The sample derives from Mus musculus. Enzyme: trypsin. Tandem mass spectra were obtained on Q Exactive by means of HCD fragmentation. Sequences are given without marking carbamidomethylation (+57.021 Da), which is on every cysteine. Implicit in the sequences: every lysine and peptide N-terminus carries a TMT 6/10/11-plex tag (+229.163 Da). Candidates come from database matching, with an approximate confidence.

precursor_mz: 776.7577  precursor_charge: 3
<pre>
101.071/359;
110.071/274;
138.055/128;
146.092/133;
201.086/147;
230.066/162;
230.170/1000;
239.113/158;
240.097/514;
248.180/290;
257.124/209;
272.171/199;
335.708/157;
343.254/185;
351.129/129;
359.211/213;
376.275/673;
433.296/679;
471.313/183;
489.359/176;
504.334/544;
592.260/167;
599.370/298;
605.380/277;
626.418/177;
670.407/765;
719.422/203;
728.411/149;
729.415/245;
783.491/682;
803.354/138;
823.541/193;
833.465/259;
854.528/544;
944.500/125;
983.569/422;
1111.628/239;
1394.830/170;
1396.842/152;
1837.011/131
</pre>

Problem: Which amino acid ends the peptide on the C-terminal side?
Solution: K, that is, lysine.

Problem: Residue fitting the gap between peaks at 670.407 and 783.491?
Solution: For a gap of 113.084, the match is leucine or isoleucine (L/I), with residue mass 113.084.

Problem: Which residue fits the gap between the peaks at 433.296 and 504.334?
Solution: It works out to 71.038, which fits alanine (A) (residue mass 71.037).

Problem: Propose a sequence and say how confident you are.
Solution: LQQALAEQQQQNNTAGK - very strong

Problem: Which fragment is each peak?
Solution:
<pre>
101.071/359 Q immonium;
110.071/274 ?;
138.055/128 ?;
146.092/133 ?;
201.086/147 int(AE);
230.066/162 ?;
230.170/1000 intact tag;
239.113/158 ?;
240.097/514 ?;
248.180/290 ?;
257.124/209 int(QQ);
272.171/199 ?;
335.708/157 ?;
343.254/185 b1;
351.129/129 ?;
359.211/213 ?;
376.275/673 y1;
433.296/679 y2;
471.313/183 b2;
489.359/176 ?;
504.334/544 y3;
592.260/167 ?;
599.370/298 b3;
605.380/277 y4;
626.418/177 ?;
670.407/765 b4;
719.422/203 y5;
728.411/149 ?;
729.415/245 ?;
783.491/682 b5;
803.354/138 ?;
823.541/193 ?;
833.465/259 y6;
854.528/544 b6;
944.500/125 y7-NH3;
983.569/422 b7;
1111.628/239 b8;
1394.830/170 ?;
1396.842/152 ?;
1837.011/131 ?
</pre>